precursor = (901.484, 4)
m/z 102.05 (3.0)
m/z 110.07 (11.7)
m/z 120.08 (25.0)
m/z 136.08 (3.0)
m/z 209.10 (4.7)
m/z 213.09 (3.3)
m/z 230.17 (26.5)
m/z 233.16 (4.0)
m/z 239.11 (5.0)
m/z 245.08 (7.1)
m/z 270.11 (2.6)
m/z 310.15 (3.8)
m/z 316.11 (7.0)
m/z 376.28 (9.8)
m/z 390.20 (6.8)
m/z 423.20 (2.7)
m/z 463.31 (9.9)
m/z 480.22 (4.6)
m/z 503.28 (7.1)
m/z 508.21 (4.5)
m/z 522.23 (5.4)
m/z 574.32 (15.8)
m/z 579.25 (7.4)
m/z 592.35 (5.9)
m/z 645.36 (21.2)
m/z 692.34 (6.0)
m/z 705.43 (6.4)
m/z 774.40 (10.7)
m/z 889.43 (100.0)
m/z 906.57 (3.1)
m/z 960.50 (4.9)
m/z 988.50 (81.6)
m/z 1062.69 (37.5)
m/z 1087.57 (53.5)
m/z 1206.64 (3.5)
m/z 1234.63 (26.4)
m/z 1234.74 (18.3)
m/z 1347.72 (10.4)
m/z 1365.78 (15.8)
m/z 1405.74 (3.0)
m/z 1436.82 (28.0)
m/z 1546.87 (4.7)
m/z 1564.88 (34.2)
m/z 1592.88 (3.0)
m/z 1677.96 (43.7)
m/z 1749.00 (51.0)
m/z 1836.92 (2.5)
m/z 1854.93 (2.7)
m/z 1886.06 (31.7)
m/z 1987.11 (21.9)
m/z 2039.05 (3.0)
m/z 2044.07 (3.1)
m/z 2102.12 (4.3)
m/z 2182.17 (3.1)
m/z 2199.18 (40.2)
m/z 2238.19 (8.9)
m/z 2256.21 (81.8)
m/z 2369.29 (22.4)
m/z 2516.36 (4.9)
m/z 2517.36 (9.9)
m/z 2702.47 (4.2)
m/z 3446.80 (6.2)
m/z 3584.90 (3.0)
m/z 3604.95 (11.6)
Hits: {"(tmt)-C(cam)LAAEDVVFIGPDTHAIQAMGDK(tmt)IESK(tmt)": "99%"}
Calculated monoisotopic mass: 3601.9093 Da
Protein's organism: Homo sapiens
Order taken from the database: G21-D22
Fragment annotation: 376.28 = y1, 463.31 = y2, 592.35 = y3, 705.43 = y4, 1062.69 = y5, 1234.74 = y7, 1365.78 = y8, 1436.82 = y9, 1564.88 = y10, 1677.96 = y11, 1749.00 = y12, 1886.06 = y13, 1987.11 = y14, 2102.12 = y15, 2199.18 = y16, 2256.21 = y17, 2369.29 = y18, 2516.36 = y19, 390.20 = b1, 503.28 = b2, 574.32 = b3, 645.36 = b4, 774.40 = b5, 889.43 = b6, 988.50 = b7, 1087.57 = b8, 1234.63 = b9, 1347.72 = b10, 1854.93 = b15, 2039.05 = b17, 1546.87 = y10-H2O, 2182.17 = y16-NH3, 2238.19 = y17-H2O, 1836.92 = b15-H2O, 960.50 = a7, 1206.64 = a9, 209.10 = int. HA, 213.09 = int. PD, 239.11 = int. TH, 245.08 = int. ED, 270.11 = int. GPD, 310.15 = int. THA, 316.11 = int. AED, 522.23 = int. PDTHA, 102.05 = imm E, 110.07 = imm H, 120.08 = imm F, 230.17 = whole tag, 2517.36 = y19 M+1

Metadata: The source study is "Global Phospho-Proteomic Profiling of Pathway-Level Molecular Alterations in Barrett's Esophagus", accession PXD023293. The origin of the sample is Homo sapiens. Sample details: material: esophageal biopsy; multiplexed: Barrett's esophagus, paired adjacent normal and non-Barrett's control biopsies. Enzyme used for proteolysis: trypsin. The experiment used Q Exactive HF-X as its mass spectrometer. Peaks come from MaxQuant's processed lists, in which most multiply charged fragments are given as 1+.